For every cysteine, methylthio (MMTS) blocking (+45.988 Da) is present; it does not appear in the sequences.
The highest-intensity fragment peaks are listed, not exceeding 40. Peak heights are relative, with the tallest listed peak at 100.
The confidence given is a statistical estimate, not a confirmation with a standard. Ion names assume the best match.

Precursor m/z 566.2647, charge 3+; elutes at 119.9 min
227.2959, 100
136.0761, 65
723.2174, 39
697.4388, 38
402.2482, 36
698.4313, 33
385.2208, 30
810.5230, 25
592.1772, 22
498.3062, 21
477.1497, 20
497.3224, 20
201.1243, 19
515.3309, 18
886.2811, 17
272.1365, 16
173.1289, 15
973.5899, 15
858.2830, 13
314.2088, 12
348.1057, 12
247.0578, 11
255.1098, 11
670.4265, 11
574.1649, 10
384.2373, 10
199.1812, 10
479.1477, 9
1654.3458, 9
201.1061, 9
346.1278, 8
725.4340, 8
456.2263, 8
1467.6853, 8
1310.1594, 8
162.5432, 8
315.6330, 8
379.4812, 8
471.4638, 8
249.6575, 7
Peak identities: none made
Proposed peptide: no peptide assigned
Observed mass: 1695.772 Da

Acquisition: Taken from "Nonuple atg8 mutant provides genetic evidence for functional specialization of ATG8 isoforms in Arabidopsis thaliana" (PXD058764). The analysed material came from Arabidopsis thaliana. Recorded for this sample: strain: Col-0; material: seedlings, 7-day-old; extract: streptavidin pull-down of biotinylated proteins, on-bead trypsin digest. The protein sample was treated with trypsin for digestion. Fragmentation was carried out by HCD, with Orbitrap Exploris 480 as the instrument.